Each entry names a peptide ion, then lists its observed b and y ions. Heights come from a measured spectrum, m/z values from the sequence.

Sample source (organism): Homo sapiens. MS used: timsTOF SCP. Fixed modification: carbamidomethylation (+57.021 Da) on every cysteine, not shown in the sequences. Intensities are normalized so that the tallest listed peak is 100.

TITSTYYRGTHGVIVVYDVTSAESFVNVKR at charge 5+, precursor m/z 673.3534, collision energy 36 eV
215.139 ... 68 b2
402.282 ... 56 y3
489.772 ... 72 y8 2+
516.325 ... 100 y4
568.807 ... 54 y10 2+
615.394 ... 79 y5
619.330 ... 64 y11 2+
641.315 ... 45 b11 2+
669.826 ... 67 b12 2+
719.360 ... 74 b13 2+
726.378 ... 47 y13 2+
762.462 ... 86 y6
775.902 ... 49 b14 2+
825.436 ... 100 b15 2+
849.494 ... 63 y7
857.444 ... 72 y15 2+
978.537 ... 38 y8
1014.015 ... 77 b18 2+
1049.574 ... 22 y9
1136.606 ... 45 y10
1237.654 ... 36 y11

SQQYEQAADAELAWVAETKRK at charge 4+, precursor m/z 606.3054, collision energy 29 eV
431.309 ... 31 y3
507.220 ... 38 b4
509.296 ... 97 y8 2+
532.357 ... 23 y4
544.814 ... 55 y9 2+
601.356 ... 71 y10 2+
636.262 ... 100 b5
661.399 ... 36 y5
665.878 ... 34 y11 2+
701.396 ... 43 y12 2+
732.436 ... 36 y6
758.910 ... 50 y13 2+
764.321 ... 25 b6
794.428 ... 48 y14 2+
829.947 ... 34 y15 2+
831.505 ... 16 y7
835.358 ... 26 b7
1017.584 ... 10 y8

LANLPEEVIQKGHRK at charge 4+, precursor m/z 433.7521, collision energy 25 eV
299.171 ... 33 b3
303.214 ... 44 y2
377.228 ... 67 y6 2+
412.255 ... 63 b4
433.770 ... 80 y7 2+
440.273 ... 100 y3
497.294 ... 84 y4
509.308 ... 38 b5
547.825 ... 58 y9 2+
612.346 ... 72 y10 2+
625.389 ... 40 y5
660.873 ... 32 y11 2+
753.448 ... 73 y6
767.393 ... 30 b7
774.436 ... 72 y13 2+
866.532 ... 16 y7

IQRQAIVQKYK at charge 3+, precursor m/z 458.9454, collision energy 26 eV
242.150 ... 10 b2
299.177 ... 62 b5 2+
310.176 ... 19 y2
398.251 ... 44 b3
425.263 ... 5 y7 2+
438.271 ... 39 y3
469.283 ... 32 b8 2+
526.310 ... 31 b4
566.330 ... 11 y4
567.343 ... 11 y9 2+
597.347 ... 100 b5
631.372 ... 86 y10 2+
665.398 ... 59 y5
710.431 ... 49 b6
778.482 ... 32 y6
809.499 ... 18 b7
937.558 ... 17 b8

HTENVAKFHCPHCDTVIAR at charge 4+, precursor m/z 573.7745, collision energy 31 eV
239.114 ... 47 b2
359.240 ... 46 y3
368.156 ... 74 b3
458.309 ... 61 y4
464.238 ... 82 b8 2+
482.199 ... 39 b4
486.240 ... 92 y8 2+
559.356 ... 75 y5
581.268 ... 56 b5
614.782 ... 48 y10 2+
652.305 ... 57 b6
674.383 ... 40 y6
683.311 ... 100 y11 2+
756.845 ... 65 y12 2+
780.400 ... 61 b7
820.893 ... 56 y13 2+
834.414 ... 63 y7
1068.526 ... 8 y9

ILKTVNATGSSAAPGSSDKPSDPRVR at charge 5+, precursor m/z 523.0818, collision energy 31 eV
264.174 ... 73 y4 2+
335.218 ... 53 b6 2+
370.737 ... 100 b7 2+
413.730 ... 41 y7 2+
477.778 ... 86 y8 2+
527.341 ... 99 y4
622.323 ... 58 y11 2+
650.834 ... 61 y12 2+
669.429 ... 58 b6
699.360 ... 45 y13 2+
728.394 ... 31 b16 2+
734.879 ... 60 y14 2+
740.466 ... 20 b7
770.397 ... 65 y15 2+
826.453 ... 33 y7
954.548 ... 20 y8

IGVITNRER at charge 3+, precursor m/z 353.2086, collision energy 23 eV
287.656 ... 100 y4 2+
304.162 ... 85 y2
338.180 ... 87 y5 2+
394.722 ... 95 y6 2+
444.257 ... 65 y7 2+
460.263 ... 61 y3
472.767 ... 73 y8 2+
574.306 ... 65 y4
675.353 ... 71 y5
788.437 ... 69 y6

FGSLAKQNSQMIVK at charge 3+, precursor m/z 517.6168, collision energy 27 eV
246.181 ... 100 y2
292.129 ... 44 b3
302.676 ... 8 b6 2+
467.243 ... 39 b9 2+
476.250 ... 26 b5
490.306 ... 44 y4
531.272 ... 59 b10 2+
538.300 ... 54 y9 2+
573.819 ... 33 y10 2+
618.364 ... 41 y5
630.361 ... 29 y11 2+
653.335 ... 53 b12 2+
673.877 ... 52 y12 2+
702.387 ... 51 y13 2+
705.396 ... 29 y6
732.404 ... 24 b7
819.439 ... 33 y7
947.498 ... 33 y8

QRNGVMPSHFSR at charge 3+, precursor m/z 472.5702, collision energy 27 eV
262.151 ... 53 y2
273.643 ... 35 y4 2+
278.154 ... 20 b5 2+
285.167 ... 45 b2
365.685 ... 43 y6 2+
392.200 ... 32 b7 2+
399.210 ... 20 b3
409.219 ... 75 y3
431.205 ... 12 y7 2+
456.231 ... 46 b4
546.278 ... 79 y4
555.300 ... 100 b5
566.272 ... 17 y10 2+
633.310 ... 66 y5
644.322 ... 8 y11 2+
686.340 ... 23 b6
730.363 ... 65 y6
783.393 ... 11 b7
861.404 ... 19 y7
870.425 ... 30 b8

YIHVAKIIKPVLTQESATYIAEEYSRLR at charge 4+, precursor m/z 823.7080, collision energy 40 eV
277.155 ... 21 b2
347.703 ... 84 y5 2+
413.253 ... 57 b7 2+
414.214 ... 94 b3
444.304 ... 76 y3
512.265 ... 23 y8 2+
513.282 ... 69 b4
531.336 ... 23 y4
533.842 ... 70 b9 2+
584.319 ... 67 b5
650.338 ... 100 y10 2+
694.399 ... 48 y5
700.862 ... 46 y11 2+
712.414 ... 24 b6
736.381 ... 95 y12 2+
738.969 ... 32 b13 2+
779.897 ... 17 y13 2+
802.998 ... 66 b14 2+
825.498 ... 9 b7
844.418 ... 52 y14 2+
867.519 ... 52 b15 2+
908.447 ... 55 y15 2+
938.582 ... 43 b8
952.485 ... 41 y7
958.971 ... 31 y16 2+
1023.522 ... 23 y8
1065.047 ... 32 y18 2+
1066.677 ... 31 b9
1113.574 ... 45 y19 2+
1136.606 ... 32 y9
1299.669 ... 34 y10

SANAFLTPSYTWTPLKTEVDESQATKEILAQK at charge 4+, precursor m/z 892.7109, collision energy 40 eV
273.119 ... 68 b3
344.156 ... 55 b4
346.208 ... 68 y3
459.293 ... 95 y4
491.225 ... 100 b5
572.377 ... 41 y5
604.309 ... 44 b6
608.848 ... 63 y11 2+
701.419 ... 12 y6
705.357 ... 38 b7
829.514 ... 38 y7
930.562 ... 40 y8
1001.599 ... 46 y9
1129.658 ... 18 y10